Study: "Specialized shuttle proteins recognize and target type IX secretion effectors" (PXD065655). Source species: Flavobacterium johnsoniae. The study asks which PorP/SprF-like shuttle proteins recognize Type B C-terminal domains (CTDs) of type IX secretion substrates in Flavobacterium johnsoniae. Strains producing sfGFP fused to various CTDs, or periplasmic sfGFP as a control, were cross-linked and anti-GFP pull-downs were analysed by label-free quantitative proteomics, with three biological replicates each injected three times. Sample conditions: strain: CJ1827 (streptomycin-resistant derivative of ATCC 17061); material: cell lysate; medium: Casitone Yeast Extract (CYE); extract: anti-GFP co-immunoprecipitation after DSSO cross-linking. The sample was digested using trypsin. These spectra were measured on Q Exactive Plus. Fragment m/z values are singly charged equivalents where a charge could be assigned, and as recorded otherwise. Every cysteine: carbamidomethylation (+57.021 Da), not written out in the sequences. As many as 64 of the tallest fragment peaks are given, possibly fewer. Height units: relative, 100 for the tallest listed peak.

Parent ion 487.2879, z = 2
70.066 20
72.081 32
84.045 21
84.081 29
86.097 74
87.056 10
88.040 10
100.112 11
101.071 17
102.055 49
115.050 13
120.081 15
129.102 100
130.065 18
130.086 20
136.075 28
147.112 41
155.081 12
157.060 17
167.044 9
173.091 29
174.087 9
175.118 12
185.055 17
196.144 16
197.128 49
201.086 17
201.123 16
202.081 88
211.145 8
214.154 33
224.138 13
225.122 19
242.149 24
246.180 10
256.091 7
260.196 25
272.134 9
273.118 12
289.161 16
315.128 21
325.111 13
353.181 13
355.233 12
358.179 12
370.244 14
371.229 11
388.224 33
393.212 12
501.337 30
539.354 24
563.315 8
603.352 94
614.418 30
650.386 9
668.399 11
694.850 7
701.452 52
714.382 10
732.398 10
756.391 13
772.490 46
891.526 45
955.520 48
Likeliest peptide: SNASLIQIK, near certain
PTMs: none
Formula: C42H76N12O14
Monoisotopic mass: 972.5604 Da
Intensity explained: 43%
Cleavages seen: 6 of 8
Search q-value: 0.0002
Protein: TPR repeat-containing protein (Fjoh_0846, A5FLP6)
Taxon: Flavobacterium johnsoniae
Neutral mass: 972.561 Da
Order not fixed by the main ion series: S1-N2, I6-Q7
Matched peaks: {"y1+": 147.112, "y2+": 260.196, "y4+": 501.337, "y5+": 614.418, "y6+": 701.452, "y7+": 772.490, "b2+": 202.081, "b3+": 273.118, "b7+": 714.382, "y1-H2O+": 129.102, "y1-NH3+": 130.086, "y3-H2O+": 370.244, "y3-NH3+": 371.229, "b2-NH3+": 185.055, "b3-NH3+": 256.091, "a2+": 174.087, "LIQ internal": 355.233, "immonium Q-NH3": 84.045, "immonium K-NH3": 84.081, "immonium L/I": 86.097, "immonium N": 87.056, "immonium Q": 101.071}